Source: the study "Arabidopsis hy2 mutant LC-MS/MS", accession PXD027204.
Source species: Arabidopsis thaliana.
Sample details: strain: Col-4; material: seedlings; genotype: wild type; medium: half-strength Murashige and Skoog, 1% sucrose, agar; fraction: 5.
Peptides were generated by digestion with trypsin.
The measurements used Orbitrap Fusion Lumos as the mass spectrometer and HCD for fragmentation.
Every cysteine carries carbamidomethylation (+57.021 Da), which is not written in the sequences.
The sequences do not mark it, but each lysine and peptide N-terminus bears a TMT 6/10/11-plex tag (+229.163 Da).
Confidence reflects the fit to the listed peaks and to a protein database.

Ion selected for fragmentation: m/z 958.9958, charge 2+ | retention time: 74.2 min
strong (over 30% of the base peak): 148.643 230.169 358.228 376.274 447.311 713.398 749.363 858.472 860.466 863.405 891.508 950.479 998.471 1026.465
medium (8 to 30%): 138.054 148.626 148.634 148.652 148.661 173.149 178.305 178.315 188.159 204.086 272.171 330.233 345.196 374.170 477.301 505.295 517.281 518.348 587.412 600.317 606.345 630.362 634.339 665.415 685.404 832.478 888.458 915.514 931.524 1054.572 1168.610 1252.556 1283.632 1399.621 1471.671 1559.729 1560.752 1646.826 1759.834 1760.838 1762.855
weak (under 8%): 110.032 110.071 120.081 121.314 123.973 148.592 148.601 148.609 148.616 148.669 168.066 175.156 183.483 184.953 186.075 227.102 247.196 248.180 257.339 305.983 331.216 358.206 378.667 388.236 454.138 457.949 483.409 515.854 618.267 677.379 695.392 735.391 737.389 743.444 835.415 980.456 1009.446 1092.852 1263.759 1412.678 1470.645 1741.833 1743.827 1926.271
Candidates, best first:
#1 QFEDNYPEFAAK (confidence 99%)
Molecular formula: C83[13C]8H131N17[15N]2O26
Precursor mass error: +2.5 ppm
Explained intensity: 49%
Bonds covered: 10 of 11
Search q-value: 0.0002
Precursor neutral mass: 1915.977 Da
Order not fixed by the main ion series: P7-E8
Ions assigned:
376.274: y1
447.311: y2
518.348: y3
665.415: y4
891.508: y6
1054.572: y7
1168.610: y8
1283.632: y9
1412.678: y10
1559.729: y11
358.228: b1
505.295: b2
634.339: b3
749.363: b4
863.405: b5
1026.465: b6
1252.556: b8
1399.621: b9
1470.645: b10
1009.446: b6-NH3
330.233: a1
477.301: a2
606.345: a3
835.415: a5
998.471: a6
950.479: p-NH3++
374.170: internal PEF
120.081: imm F
230.169: cleaved tag